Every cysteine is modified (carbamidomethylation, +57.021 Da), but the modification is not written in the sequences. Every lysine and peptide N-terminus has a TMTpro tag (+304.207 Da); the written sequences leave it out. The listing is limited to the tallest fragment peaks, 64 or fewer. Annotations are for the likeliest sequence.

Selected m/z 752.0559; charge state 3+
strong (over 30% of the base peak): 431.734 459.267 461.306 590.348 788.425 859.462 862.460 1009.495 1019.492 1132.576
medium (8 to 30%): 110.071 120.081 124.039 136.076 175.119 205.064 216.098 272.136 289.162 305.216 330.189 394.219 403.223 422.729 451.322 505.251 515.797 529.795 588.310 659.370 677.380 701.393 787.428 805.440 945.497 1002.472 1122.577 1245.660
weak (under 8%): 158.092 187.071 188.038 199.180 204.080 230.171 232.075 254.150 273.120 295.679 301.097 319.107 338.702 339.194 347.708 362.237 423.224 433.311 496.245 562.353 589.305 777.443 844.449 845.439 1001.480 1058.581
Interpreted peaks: y1 +R (175.119); y2 +N (289.162); y4 +GI (459.267); y5 +E (588.310); y6 +I (701.393); y7 +S (788.425); y8 +A (859.462); y9 +C (1019.492); y10 +L (1132.576); y11 +L (1245.660); b1 +G (362.237); b2 +V (461.306); b3 +E (590.348); b4 +S (677.380); b5 +Q (805.440); b6 +G (862.460); b7 +M(+15.99) (1009.495); b8 +L (1122.577); y1-NH3 (158.092); y2-NH3 (272.136); y9-H2O (1001.480); y9-NH3 (1002.472); b4-H2O (659.370); b5-H2O (787.428); b6-H2O (844.449); b6-NH3 (845.439); b7-CH4SO (945.497); b8-CH4SO (1058.581); a2 (433.311); a3 (562.353); a5 (777.443); internal EG (187.071); internal CA-CO (204.080); internal GM(+15.99) (205.064); internal SQ (216.098); internal CA (232.075); internal SQG (273.120); internal CAS-H2O (301.097); internal CAS (319.107); intact tag (305.216)
Plausible peptides:
#1 GVESQGM(+15.99)LLCASIEGINR - firm, 99%
PTMs: oxidation on M7 | Elemental formula: C87[13C]7H161N25[15N]2O32S2 | Mass error: +1.8 ppm | Matched intensity: 72% | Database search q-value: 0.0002 | Protein match: Tyrosine--tRNA ligase, cytoplasmic (YARS1, P54577) | Taxon: Homo sapiens

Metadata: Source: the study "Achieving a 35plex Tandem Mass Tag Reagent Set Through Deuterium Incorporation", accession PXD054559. The biological material was derived from Homo sapiens. Sample details: material: cells. Proteolysis was carried out with trypsin. Peptides were fragmented with HCD.